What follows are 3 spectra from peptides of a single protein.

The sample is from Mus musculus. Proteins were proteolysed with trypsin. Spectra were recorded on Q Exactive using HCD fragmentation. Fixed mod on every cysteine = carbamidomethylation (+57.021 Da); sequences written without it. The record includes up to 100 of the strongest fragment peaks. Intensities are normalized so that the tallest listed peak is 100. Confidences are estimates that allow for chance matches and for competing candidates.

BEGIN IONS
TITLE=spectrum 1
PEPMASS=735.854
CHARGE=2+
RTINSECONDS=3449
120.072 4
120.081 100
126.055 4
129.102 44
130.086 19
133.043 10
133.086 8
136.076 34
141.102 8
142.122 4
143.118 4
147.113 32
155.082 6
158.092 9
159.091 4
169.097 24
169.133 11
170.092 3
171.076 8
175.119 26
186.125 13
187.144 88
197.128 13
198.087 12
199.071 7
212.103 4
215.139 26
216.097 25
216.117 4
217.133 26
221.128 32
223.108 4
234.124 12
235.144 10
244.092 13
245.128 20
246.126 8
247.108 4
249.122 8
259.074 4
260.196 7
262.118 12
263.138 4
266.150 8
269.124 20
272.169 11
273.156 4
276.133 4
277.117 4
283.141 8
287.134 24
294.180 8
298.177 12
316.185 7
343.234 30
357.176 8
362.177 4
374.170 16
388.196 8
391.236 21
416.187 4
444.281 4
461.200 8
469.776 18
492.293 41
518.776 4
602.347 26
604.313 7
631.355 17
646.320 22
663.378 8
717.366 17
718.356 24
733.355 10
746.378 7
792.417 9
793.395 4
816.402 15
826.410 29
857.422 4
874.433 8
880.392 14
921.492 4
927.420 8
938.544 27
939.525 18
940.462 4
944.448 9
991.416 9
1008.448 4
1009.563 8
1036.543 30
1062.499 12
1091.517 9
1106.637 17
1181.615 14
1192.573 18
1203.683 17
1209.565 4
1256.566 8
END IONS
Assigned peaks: 147.11 (y1+ +K); 343.23 (y3+ +PV); 444.28 (y4+ +T); 604.31 (y5+ +C); 733.36 (y6+ +E); 880.39 (y7+ +M[Oxidation]); 1008.45 (y8+ +Q); 1256.57 (y10+ +TF); 215.14 (b2+ +TI); 316.19 (b3+ +T); 129.10 (y1-H2O+); 130.09 (y1-NH3+); 944.45 (y8-CH4SO+); 991.42 (y8-NH3+); 1091.52 (y9-CH4SO+); 1192.57 (y10-CH4SO+); 197.13 (b2-H2O+); 298.18 (b3-H2O+); 187.14 (a2+); 120.08 (F immonium); 133.04 (C(cam) immonium)
First choice: TITFQM[Oxidation]ECTPVK
ID confidence: secure

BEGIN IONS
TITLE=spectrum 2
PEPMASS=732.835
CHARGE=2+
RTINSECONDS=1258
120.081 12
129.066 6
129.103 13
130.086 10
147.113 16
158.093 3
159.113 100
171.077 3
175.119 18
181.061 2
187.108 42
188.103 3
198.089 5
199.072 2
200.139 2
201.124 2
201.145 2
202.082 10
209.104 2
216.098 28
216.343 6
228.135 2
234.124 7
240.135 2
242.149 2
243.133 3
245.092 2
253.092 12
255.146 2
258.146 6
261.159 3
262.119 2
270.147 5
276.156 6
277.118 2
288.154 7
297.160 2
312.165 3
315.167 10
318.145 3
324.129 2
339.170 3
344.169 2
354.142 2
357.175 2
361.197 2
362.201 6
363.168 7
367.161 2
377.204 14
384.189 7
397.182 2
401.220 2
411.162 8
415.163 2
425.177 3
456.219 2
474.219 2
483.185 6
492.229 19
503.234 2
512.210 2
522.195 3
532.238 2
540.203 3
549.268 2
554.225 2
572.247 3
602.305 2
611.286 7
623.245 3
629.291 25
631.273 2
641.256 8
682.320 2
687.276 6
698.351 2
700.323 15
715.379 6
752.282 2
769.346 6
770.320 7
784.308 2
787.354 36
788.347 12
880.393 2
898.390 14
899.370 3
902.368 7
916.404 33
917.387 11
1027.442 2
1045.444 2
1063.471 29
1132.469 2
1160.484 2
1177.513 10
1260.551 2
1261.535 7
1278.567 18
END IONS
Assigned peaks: 147.11 (y1+ +K); 276.16 (y2+ +E); 377.20 (y3+ +T); 492.23 (y4+ +D); 629.29 (y5+ +H); 700.32 (y6+ +A); 787.35 (y7+ +S); 916.40 (y8+ +E); 1063.47 (y9+ +F); 532.24 (y9++); 1177.51 (y10+ +N); 1278.57 (y11+ +T); 187.11 (b2+ +SV); 288.15 (b3+ +T); 549.27 (b5+ +NF); 129.10 (y1-H2O+); 130.09 (y1-NH3+); 258.15 (y2-H2O+); 474.22 (y4-H2O+); 611.29 (y5-H2O+); 682.32 (y6-H2O+); 769.35 (y7-H2O+); 898.39 (y8-H2O+); 899.37 (y8-NH3+); 1160.48 (y10-NH3+); 1260.55 (y11-H2O+); 1261.54 (y11-NH3+); 631.27 (y11-NH3++); 270.15 (b3-H2O+); 384.19 (b4-H2O+); 159.11 (a2+); 188.10 (internal TN-CO); 198.09 (internal TN-H2O); 201.12 (internal VT); 209.10 (internal AH); 216.10 (internal TN); 234.12 (internal NF-CO); 253.09 (internal HD); 262.12 (internal NF); 277.12 (internal FE); 315.17 (internal VTN); 324.13 (internal AHD); 354.14 (internal HDT); 363.17 (internal TNF); 411.16 (internal SAHD); 425.18 (internal ESAH); 483.19 (internal HDTE); 120.08 (F immonium)
First choice: SVTNFESAHDTEK
ID confidence: secure

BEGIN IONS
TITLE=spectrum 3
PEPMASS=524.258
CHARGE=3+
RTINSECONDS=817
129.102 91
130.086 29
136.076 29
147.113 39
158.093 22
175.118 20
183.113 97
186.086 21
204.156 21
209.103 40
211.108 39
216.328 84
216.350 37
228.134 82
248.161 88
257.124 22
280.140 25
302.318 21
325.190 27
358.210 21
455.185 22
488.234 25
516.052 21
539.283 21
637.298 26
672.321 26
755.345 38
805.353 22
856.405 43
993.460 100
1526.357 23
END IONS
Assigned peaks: 147.11 (y1+ +K); 248.16 (y2+ +T); 539.28 (y4+ +YQ); 856.41 (y7+ +TSE); 993.46 (y8+ +H); 672.32 (y12++); 228.13 (b2+ +LN); 129.10 (y1-H2O+); 130.09 (y1-NH3+); 358.21 (y3-H2O+); 488.23 (y8-H2O++); 211.11 (b2-NH3+); 158.09 (internal NA-CO); 186.09 (internal NA); 209.10 (internal AH); 257.12 (internal NAA); 280.14 (internal AAH); 136.08 (Y immonium)
First choice: LNAAAHHTSEYQTK
ID confidence: secure

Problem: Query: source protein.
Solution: Protein-glutamine gamma-glutamyltransferase 4 (Tgm4, Q8BZH1).

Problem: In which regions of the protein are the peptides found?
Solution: LNAAAHHTSEYQTK (18-31), SVTNFESAHDTEK (275-287), TITFQMECTPVK (631-642).

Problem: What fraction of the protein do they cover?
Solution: 6% of the sequence (39 out of 670 residues).